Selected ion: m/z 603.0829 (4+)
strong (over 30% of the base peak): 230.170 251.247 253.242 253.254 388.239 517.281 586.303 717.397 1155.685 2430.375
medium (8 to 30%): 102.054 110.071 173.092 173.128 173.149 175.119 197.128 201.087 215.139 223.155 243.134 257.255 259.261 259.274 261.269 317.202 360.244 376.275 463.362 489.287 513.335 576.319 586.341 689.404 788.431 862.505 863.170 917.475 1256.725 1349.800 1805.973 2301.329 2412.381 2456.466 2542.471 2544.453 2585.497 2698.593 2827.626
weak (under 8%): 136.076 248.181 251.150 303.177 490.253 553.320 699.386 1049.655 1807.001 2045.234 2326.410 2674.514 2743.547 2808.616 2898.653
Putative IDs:
1. [+229.1629]-NIEMATPLHIAAQYNHK[+229.1629], good
Mods: a TMT 6/10/11-plex tag on the N-terminus and a TMT 6/10/11-plex tag on K17; Formula: C102[13C]8H175N27[15N]2O29S; Precursor error: -0.6 ppm; Share of listed intensity explained: 21%; Bond coverage: 5 of 16; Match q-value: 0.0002; Organism: Mytilus galloprovincialis; Measured neutral mass: 2408.302 Da; Residues whose order the peaks leave open: I2-E3, M4-A5, T6-N15
Peak annotations:
  517.281 y16⁴⁺
  230.170 intact tag
  110.071 immonium H
  102.054 immonium E
  788.431 b5
  376.275 y1
  1805.973 y14-H2O
  586.341 b3
  513.335 y2
  136.076 immonium Y

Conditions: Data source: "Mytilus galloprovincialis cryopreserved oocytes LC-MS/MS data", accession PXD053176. Organism(s): Mytilus galloprovincialis. Experimental condition: material: oocytes; multiplexed conditions: seawater control, DMSO 1.5 M, ethylene glycol 1.5 M, each cryoprotectant with flash freezing or monitored slow freezing; fraction: 6. The peptides result from digestion with trypsin. Instrument | LTQ Orbitrap Elite.